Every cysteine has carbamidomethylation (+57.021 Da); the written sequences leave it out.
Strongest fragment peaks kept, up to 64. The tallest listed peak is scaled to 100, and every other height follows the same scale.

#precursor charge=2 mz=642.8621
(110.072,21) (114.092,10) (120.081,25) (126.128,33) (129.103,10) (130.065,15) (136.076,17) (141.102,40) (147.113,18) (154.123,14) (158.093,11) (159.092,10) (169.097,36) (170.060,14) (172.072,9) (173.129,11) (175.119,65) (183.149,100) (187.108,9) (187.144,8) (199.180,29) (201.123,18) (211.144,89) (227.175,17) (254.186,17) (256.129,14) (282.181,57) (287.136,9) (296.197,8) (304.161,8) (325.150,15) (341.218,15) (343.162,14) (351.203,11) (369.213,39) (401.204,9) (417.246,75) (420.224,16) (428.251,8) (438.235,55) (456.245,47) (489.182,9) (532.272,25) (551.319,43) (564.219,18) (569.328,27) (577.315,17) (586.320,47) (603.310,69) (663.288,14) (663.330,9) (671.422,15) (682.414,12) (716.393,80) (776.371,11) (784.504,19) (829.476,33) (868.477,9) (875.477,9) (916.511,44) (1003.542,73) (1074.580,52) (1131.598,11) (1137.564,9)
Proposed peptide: LLDNLVAELQ(+0.98)R - high
PTMs: deamidation on Q10 | Molecular formula: C56H97N15O19 | Monoisotopic mass: 1283.7085 Da | Matched intensity: 35% | Bond coverage: 7 of 10 | Protein match: Signal transducer and activator of transcription (LOC127373061, A0A8P4KMN0) | Observed mass: 1283.710 Da | Order not fixed by the main ion series: D3-N4, V6-E8
Fragment ions:
(110.072,21)(unassigned) (114.092,10)(unassigned) (120.081,25)(unassigned) (126.128,33)(unassigned) (129.103,10)(unassigned) (130.065,15)(unassigned) (136.076,17)(unassigned) (141.102,40)(unassigned) (147.113,18)(unassigned) (154.123,14)(unassigned) (158.093,11)(y1-NH3) (159.092,10)(unassigned) (169.097,36)(unassigned) (170.060,14)(unassigned) (172.072,9)(unassigned) (173.129,11)(unassigned) (175.119,65)(y1) (183.149,100)(unassigned) (187.108,9)(unassigned) (187.144,8)(unassigned) (199.180,29)(a2) (201.123,18)(unassigned) (211.144,89)(unassigned) (227.175,17)(b2) (254.186,17)(unassigned) (256.129,14)(unassigned) (282.181,57)(unassigned) (287.136,9)(y2-NH3) (296.197,8)(unassigned) (304.161,8)(y2) (325.150,15)(unassigned) (341.218,15)(unassigned) (343.162,14)(internal-LDN) (351.203,11)(unassigned) (369.213,39)(unassigned) (401.204,9)(unassigned) (417.246,75)(y3) (420.224,16)(unassigned) (428.251,8)(a4) (438.235,55)(b4-H2O) (456.245,47)(b4) (489.182,9)(unassigned) (532.272,25)(unassigned) (551.319,43)(b5-H2O) (564.219,18)(unassigned) (569.328,27)(b5) (577.315,17)(y10-H2O^2+) (586.320,47)(y10^2+) (603.310,69)(unassigned) (663.288,14)(unassigned) (663.330,9)(unassigned) (671.422,15)(unassigned) (682.414,12)(unassigned) (716.393,80)(y6) (776.371,11)(unassigned) (784.504,19)(unassigned) (829.476,33)(y7) (868.477,9)(b8) (875.477,9)(unassigned) (916.511,44)(unassigned) (1003.542,73)(unassigned) (1074.580,52)(unassigned) (1131.598,11)(unassigned) (1137.564,9)(unassigned)

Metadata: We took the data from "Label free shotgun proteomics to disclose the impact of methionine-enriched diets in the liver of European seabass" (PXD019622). Origin (species): Dicentrarchus labrax. Recorded for this sample: material: liver; time: 85 days of feeding. Proteins were digested with trypsin. The spectra were recorded on Q Exactive.